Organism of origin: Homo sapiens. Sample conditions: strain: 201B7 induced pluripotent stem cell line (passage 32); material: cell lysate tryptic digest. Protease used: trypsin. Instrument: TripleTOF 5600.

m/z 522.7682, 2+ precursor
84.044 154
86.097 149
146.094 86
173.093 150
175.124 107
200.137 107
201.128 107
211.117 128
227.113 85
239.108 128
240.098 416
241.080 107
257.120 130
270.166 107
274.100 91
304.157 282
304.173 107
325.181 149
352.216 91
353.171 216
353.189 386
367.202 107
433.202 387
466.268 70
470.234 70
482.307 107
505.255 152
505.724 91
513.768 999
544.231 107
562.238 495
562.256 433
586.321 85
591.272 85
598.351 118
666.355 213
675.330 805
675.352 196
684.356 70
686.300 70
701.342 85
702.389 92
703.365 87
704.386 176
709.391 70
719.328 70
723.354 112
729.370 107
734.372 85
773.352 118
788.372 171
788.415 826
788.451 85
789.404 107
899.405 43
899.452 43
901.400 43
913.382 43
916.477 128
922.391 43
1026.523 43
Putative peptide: QQLLEEER
Reliability: very high, 99%
PTMs: none
Chemical formula: C43H73N13O17
Calculated monoisotopic mass: 1043.5247 Da
Error: -2.8 ppm
Bonds covered: 6 of 7
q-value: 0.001
Protein: Ribosome biogenesis protein SLX9 homolog (SLX9, Q9NSI2)
Residues: 187-194
Taxon: Homo sapiens
Neutral mass: 1043.522 Da
Residues the ladder does not order: E7-R8
Annotated peaks: 84.04 = imm E-H2O, 86.10 = imm L/I, 240.10 = b2-NH3, 257.12 = b2, 304.16 = y2, 353.19 = b3-NH3, 433.20 = y3, 466.27 = b4-NH3, 513.77 = p-H2O 2+, 544.23 = y4-H2O, 562.24 = y4, 675.33 = y5, 723.35 = b6-H2O, 788.42 = y6, 899.45 = y7-NH3, 916.48 = y7